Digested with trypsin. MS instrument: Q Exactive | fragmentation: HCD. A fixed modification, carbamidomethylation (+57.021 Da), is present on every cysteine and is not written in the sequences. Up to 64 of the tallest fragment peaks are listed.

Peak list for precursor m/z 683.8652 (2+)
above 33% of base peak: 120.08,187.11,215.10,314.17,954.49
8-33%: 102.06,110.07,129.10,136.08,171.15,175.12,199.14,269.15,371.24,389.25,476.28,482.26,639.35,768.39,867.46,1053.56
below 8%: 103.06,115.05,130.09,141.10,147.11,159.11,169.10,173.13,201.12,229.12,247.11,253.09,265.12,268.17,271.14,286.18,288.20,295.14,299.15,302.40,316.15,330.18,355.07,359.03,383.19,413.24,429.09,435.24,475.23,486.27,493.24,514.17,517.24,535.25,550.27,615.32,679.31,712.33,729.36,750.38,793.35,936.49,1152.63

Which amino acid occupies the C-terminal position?
Lysine, i.e. K.

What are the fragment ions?
| m/z | ion |
|---|---|
| 147.11 | y(1) +K |
| 389.25 | y(2) +K[GG] |
| 476.28 | y(3) +S |
| 639.35 | y(4) +Y |
| 768.39 | y(5) +E |
| 867.46 | y(6) +V |
| 954.49 | y(7) +S |
| 1053.56 | y(8) +V |
| 1152.63 | y(9) +V |
| 215.10 | b(2) +DV |
| 314.17 | b(3) +V |
| 413.24 | b(4) +V |
| 129.10 | y(1)-H2O |
| 130.09 | y(1)-NH3 |
| 371.24 | y(2)-H2O |
| 750.38 | y(5)-H2O |
| 936.49 | y(7)-H2O |
| 482.26 | b(5)-H2O |
| 187.11 | a(2) |
| 286.18 | a(3) |
| 171.15 | internal VV-CO |
| 199.14 | internal VV |
| 201.12 | internal VE-CO |
| 229.12 | internal VE |
| 316.15 | internal SVE |
| 330.18 | internal SK[GG] |
| 475.23 | internal YSK[GG]-H2O |
| 493.24 | internal YSK[GG] |
| 102.06 | imm(E) |
| 136.08 | imm(Y) |

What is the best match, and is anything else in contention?
DVVVSVEYSK[GG]K - confident

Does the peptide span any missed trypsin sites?
No missed sites.

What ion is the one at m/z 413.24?
Peak at m/z 413.24, assigned b(4): the first 4 residues (DVVV), charge 1+.

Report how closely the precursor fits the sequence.
The m/z calculates to 683.8643, so the error is +1.4 ppm.